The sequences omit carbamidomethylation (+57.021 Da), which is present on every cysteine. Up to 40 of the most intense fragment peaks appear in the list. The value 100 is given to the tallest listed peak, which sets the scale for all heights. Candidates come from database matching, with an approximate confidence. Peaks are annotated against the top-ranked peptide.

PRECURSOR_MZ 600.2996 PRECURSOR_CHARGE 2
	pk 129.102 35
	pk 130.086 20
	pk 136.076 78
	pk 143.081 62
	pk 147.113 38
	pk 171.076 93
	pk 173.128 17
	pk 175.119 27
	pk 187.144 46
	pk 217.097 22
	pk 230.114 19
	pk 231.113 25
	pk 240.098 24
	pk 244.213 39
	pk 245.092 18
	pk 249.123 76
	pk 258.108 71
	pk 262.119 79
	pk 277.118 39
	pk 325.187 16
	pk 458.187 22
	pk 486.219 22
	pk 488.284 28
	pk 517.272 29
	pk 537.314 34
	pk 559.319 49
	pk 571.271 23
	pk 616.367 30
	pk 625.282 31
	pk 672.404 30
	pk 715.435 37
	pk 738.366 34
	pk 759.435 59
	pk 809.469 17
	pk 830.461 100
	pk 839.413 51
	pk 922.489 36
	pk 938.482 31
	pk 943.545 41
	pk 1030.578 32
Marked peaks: y1 +K at 147.113; y5 at 625.282; y6 +L at 738.366; y7 +T at 839.413; y8 +V at 938.482; b2 +FN at 262.119; y1-18 at 129.102; y1-17 at 130.086; b2-17 at 245.092
Peptide: FNVTLSEFDK
Estimated confidence: 0.99
PTMs: none; Monoisotopic mass: 1198.5870 Da; Error: -2.0 ppm; Share of listed intensity explained: 21%; Cleavages seen: 5 of 9; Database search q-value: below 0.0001; Protein match: 40S ribosomal protein S15a, putative (EHI_073600, C4LXM0); Precursor neutral mass: 1198.585 Da; Order taken from the database: F1-N2, S6-D9

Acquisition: Sample organism: Entamoeba histolytica HM-1:IMSS. The sample: strain: HM-1:IMSS; material: trophozoites; genotype: HA-EhRacM overexpression; treatment: DSP crosslinking; medium: BIS medium; extract: anti-HA co-immunoprecipitation eluate. The protein sample was treated with trypsin for digestion. The mass spectrometer was Orbitrap Fusion Lumos.